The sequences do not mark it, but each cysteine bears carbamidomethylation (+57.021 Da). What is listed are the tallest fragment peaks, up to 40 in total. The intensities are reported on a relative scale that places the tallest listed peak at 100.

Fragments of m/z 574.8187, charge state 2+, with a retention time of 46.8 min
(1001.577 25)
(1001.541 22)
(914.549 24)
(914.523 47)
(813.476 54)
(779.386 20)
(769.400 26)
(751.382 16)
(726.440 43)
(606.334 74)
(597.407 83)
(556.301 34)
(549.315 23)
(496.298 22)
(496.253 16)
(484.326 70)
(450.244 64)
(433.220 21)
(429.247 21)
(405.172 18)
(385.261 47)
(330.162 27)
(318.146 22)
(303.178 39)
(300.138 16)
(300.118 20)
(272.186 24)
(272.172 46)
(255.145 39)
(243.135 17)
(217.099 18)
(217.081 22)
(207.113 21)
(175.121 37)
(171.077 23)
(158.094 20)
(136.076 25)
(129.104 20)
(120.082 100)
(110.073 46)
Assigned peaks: 120.082 [F immonium]; 158.094 [y1-17]; 175.121 [y1]; 207.113 [a2]; 217.081 [int. SE]; 217.099 [b2-18]; 243.135 [int. EI]; 255.145 [y2-17]; 272.172 [y2]; 318.146 [b3-18]; 385.261 [y3]; 405.172 [b4-18]; 484.326 [y4]; 597.407 [y5]; 726.440 [y6]; 813.476 [y7]; 914.523 [y8]; 1001.577 [y9]
Assignment: FSTSEIVIPR (99%)
Chemical formula: C52H85N13O16; Calculated mass: 1147.6237 Da; Mass error: -0.8 ppm; Share of listed intensity explained: 54%; Bonds covered: 9 of 9; Measured neutral mass: 1147.623 Da

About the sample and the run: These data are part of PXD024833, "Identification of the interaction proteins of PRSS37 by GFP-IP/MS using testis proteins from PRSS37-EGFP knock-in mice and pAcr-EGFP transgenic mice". Origin (species): Mus musculus. Sample conditions: material: testis; genotype: PRSS37-EGFP knock-in heterozygous; extract: anti-GFP immunoprecipitation. The peptides come from proteins digested with trypsin. Data were collected on TripleTOF 5600.